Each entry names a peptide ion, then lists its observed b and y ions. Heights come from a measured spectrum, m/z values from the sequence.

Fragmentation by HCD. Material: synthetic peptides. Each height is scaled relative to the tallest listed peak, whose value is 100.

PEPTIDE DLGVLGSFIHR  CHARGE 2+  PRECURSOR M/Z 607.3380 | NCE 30
175.12 [14%](y1) 229.12 [21%](b2) 286.14 [60%](b3) 312.18 [7%](y2) 385.21 [28%](b4) 415.24 [11%](y7++) 425.26 [5%](y3) 464.77 [4%](y8++) 493.28 [18%](y9++) 498.29 [4%](b5)
549.82 [6%](y10++) 572.33 [6%](y4) 659.36 [12%](y5) 716.38 [85%](y6) 829.47 [100%](y7) 928.54 [7%](y8) 985.56 [34%](y9)

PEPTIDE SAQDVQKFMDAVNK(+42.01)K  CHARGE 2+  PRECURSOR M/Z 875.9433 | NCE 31
147.11 [36%](y1) 159.08 [16%](b2) 287.14 [13%](b3) 317.22 [100%](y2) 402.16 [94%](b4) 431.26 [85%](y3) 501.23 [49%](b5) 530.33 [17%](y4) 601.37 [62%](y5) 675.37 [14%](y11++)
716.39 [16%](y6) 732.88 [34%](y12++) 796.91 [15%](y13++) 802.89 [16%](b14++) 847.43 [42%](y7) 904.45 [32%](b8) 994.50 [92%](y8) 1122.60 [72%](y9) 1150.52 [20%](b10) 1250.66 [63%](y10)
1320.63 [19%](b12) 1434.67 [19%](b13)

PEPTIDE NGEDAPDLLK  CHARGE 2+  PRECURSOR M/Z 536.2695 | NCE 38
147.11 [32%](y1) 172.07 [45%](b2) 260.20 [31%](y2) 293.18 [11%](y5++) 301.11 [22%](b3) 373.28 [31%](y3) 416.14 [3%](b4) 488.31 [14%](y4) 585.36 [100%](y5) 656.40 [43%](y6)
771.42 [46%](y7) 900.47 [7%](y8) 957.49 [10%](y9)

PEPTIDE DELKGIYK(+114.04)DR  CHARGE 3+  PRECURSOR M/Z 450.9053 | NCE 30
175.12 [40%](y1) 245.08 [75%](b2) 266.65 [5%](y3++) 290.15 [74%](y2) 348.18 [25%](y4++) 358.16 [11%](b3) 404.72 [3%](y5++) 486.26 [4%](b4) 497.28 [60%](y7++) 532.28 [96%](y3)
543.28 [32%](b5) 553.82 [41%](y8++) 656.36 [44%](b6) 695.35 [90%](y4) 808.43 [47%](y5) 819.42 [8%](b7) 865.45 [100%](y6) 993.55 [3%](y7)

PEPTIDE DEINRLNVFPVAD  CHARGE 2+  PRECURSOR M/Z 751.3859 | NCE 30
134.04 [3%](y1) 205.08 [14%](y2) 245.08 [9%](b2) 304.15 [3%](y3) 358.16 [2%](b3) 401.20 [60%](y4) 428.22 [6%](b7++) 477.75 [13%](b8++) 548.27 [20%](y5) 551.29 [9%](b9++)
599.81 [9%](b10++) 628.30 [4%](b5) 684.87 [3%](b12++) 741.39 [4%](b6) 855.43 [13%](b7) 954.50 [48%](b8) 1101.57 [100%](b9) 1144.61 [3%](y10) 1297.69 [9%](b11)

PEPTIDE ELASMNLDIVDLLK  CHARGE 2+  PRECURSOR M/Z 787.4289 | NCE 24
147.11 [17%](y1) 243.13 [51%](b2) 260.20 [14%](y2) 314.17 [24%](b3) 373.28 [9%](y3) 401.20 [11%](b4) 488.31 [28%](y4) 521.81 [1%](y9++) 532.24 [6%](b5) 587.33 [7%](y10++)
587.38 [24%](y5) 630.85 [9%](y11++) 646.29 [5%](b6) 666.37 [22%](y12++) 700.46 [20%](y6) 722.91 [5%](y13++) 759.37 [7%](b7) 815.49 [72%](y7) 874.40 [3%](b8) 928.57 [40%](y8)
987.48 [3%](b9) 1042.61 [100%](y9) 1086.55 [3%](b10) 1173.65 [43%](y10) 1201.58 [3%](b11) 1260.69 [66%](y11) 1331.72 [47%](y12)

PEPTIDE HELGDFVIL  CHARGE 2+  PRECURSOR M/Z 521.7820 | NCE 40
132.10 [46%](y1) 245.19 [34%](y2) 267.11 [56%](b2) 380.19 [10%](b3) 552.24 [60%](b5) 699.31 [100%](b6) 798.38 [45%](b7)

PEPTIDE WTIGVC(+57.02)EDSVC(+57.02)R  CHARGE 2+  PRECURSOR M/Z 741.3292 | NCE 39
175.12 [47%](y1) 288.13 [26%](b2) 335.15 [16%](y2) 434.22 [9%](y3) 521.25 [100%](y4) 636.28 [33%](y5) 765.32 [21%](y6) 925.35 [77%](y7) 1024.42 [18%](y8) 1081.44 [98%](y9)
1194.52 [42%](y10) 1295.57 [18%](y11)

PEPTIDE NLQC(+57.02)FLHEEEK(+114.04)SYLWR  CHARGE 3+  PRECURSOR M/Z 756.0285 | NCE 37
175.12 [70%](y1) 228.13 [36%](b2) 361.20 [40%](y2) 474.28 [39%](y3) 637.35 [48%](y4) 724.38 [100%](y5) 745.85 [80%](y10++) 802.40 [18%](y11++) 955.95 [26%](y13++) 966.52 [52%](y6)
1095.56 [46%](y7) 1224.60 [79%](y8) 1353.64 [95%](y9) 1490.70 [65%](y10) 1603.79 [15%](y11)

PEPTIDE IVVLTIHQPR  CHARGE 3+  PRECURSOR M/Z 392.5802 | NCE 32
175.12 [14%](y1) 213.16 [47%](b2) 269.15 [42%](y4++) 272.17 [36%](y2) 312.23 [4%](b3) 325.69 [14%](y5++) 376.21 [27%](y6++) 400.23 [28%](y3) 432.76 [26%](y7++) 482.29 [15%](y8++)
531.82 [2%](y9++) 537.29 [92%](y4) 650.37 [39%](y5) 751.42 [100%](y6) 864.51 [39%](y7) 963.57 [2%](y8)

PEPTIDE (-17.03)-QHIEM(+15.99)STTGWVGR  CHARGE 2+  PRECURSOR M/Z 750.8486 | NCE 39
175.12 [8%](y1) 232.14 [7%](y2) 249.10 [100%](b2) 331.21 [6%](y3) 362.18 [17%](b3) 491.22 [12%](b4) 517.29 [2%](y4) 574.31 [6%](y5) 638.26 [2%](b5) 675.36 [6%](y6)
776.40 [6%](y7) 863.44 [12%](y8) 1010.47 [2%](y9) 1139.52 [2%](y10)